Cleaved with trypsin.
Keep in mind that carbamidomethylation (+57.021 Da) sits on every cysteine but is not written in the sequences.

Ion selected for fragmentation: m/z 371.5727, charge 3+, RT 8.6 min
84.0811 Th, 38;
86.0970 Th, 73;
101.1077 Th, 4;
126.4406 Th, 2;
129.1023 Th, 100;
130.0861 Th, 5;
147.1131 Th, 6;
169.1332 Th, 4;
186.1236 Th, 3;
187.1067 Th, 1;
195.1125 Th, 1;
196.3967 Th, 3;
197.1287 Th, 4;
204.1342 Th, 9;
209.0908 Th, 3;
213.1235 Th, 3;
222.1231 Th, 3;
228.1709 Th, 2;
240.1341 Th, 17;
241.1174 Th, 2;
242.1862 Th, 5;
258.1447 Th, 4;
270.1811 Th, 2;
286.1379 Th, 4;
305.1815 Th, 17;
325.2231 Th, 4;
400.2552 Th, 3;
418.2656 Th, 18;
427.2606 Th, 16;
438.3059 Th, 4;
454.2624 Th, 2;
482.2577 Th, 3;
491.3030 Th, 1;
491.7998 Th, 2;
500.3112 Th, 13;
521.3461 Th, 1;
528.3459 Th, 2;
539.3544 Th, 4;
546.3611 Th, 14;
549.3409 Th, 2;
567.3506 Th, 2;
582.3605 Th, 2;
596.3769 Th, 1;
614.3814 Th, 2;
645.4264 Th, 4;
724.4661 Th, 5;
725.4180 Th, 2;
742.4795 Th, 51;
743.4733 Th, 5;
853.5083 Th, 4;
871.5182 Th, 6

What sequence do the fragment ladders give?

The neutral mass calculated from the precursor m/z 371.5727 and charge 3+ is 1111.696 Da.

y ladder, starting at 19.018 for water plus a proton, read from the C-terminus:
y1 147.1131: +128.0953 = K
y2 204.1342: +57.0211 = G
y3 305.1815: +101.0473 = T
y4 418.2656: +113.0841 = L/I
y5 546.3611: +128.0955 = K
y6 645.4264: +99.0653 = V
y7 742.4795: +97.0531 = P
y8 871.5182: +129.0387 = E
Gap from the last y ion to MH+: 241.19 = a gap, perhaps K + L/I

Here is the b series, read from the N-terminus and starting from a proton (1.007):
b2 242.1862: +241.1789 = a gap, perhaps K + L/I
b? 567.3506: +325.1644 = a gap, not read here

That gives {241.1789}EPVKLTGK; these steps do not settle the rest. L = Leu or Ile.

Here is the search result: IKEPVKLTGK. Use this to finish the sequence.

The gap of 241.1789 is IK, calculated 241.179.
The whole peptide comes to 1111.696 Da, against 1111.696 measured.

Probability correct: 99%
Peak identities: immonium K-NH3 84.0811, immonium L/I 86.0970, immonium K 101.1077, y(1)-H2O 129.1023, y(1)-NH3 130.0861, y(1) 147.1131, PV-CO internal 169.1332, y(2)-H2O 186.1236, y(2)-NH3 187.1067, PV internal 197.1287, y(2) 204.1342, VK internal 228.1709, KE-H2O internal 240.1341, b(2) 242.1862, KE internal 258.1447, y(3) 305.1815, PVK internal 325.2231, y(4)-H2O 400.2552, y(4) 418.2656, y(8)-H2O²⁺ 427.2606, PVKL internal 438.3059, KEPV internal 454.2624, y(9)-H2O²⁺ 491.3030, y(9)-NH3²⁺ 491.7998, y(9)²⁺ 500.3112, y(5)-H2O 528.3459, a(5) 539.3544, y(5) 546.3611, b(5)-H2O 549.3409, b(5) 567.3506, PVKLTG internal 596.3769, y(6) 645.4264, y(7)-H2O 724.4661, y(7) 742.4795, y(8)-H2O 853.5083, y(8) 871.5182